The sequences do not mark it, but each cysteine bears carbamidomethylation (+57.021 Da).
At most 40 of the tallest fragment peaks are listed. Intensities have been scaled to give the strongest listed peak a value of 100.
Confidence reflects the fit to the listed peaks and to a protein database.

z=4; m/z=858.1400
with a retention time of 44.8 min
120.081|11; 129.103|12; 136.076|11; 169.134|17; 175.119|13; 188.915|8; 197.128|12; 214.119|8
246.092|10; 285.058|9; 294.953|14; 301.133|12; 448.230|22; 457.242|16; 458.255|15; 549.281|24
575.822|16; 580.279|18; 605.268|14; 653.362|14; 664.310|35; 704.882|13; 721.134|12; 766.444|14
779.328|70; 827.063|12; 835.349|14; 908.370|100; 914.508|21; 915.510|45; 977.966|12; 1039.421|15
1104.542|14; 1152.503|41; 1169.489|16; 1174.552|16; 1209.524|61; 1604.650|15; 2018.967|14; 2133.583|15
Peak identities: y1 (175.119), b2-H2O (197.128), int(NV) (214.119), y3 (448.230), b4 (457.242), y4 (549.281), b6 (653.362), y5 (664.310), b7 (766.444), y6 (779.328), y7 (908.370), y8 (1039.421)
Peptide: ITQNPVINGNVALSDGHNTAEEDMEDDTSWR via the M+1 peak
Certainty: 75%
Runners-up: ITQNPVIN[Deamidated]GNVALSDGHNTAEEDMEDDTSWR [5%]; ITQNPVINGNVALSDGHN[Deamidated]TAEEDMEDDTSWR [5%]
Source protein: Ubiquitin carboxyl-terminal hydrolase 7 (USP7, Q93009); Position in protein: 36-66; Neutral mass: 3428.531 Da (M+1 peak)

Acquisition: The origin of the sample is Homo sapiens. The digestion used trypsin. Fragmentation was done with HCD.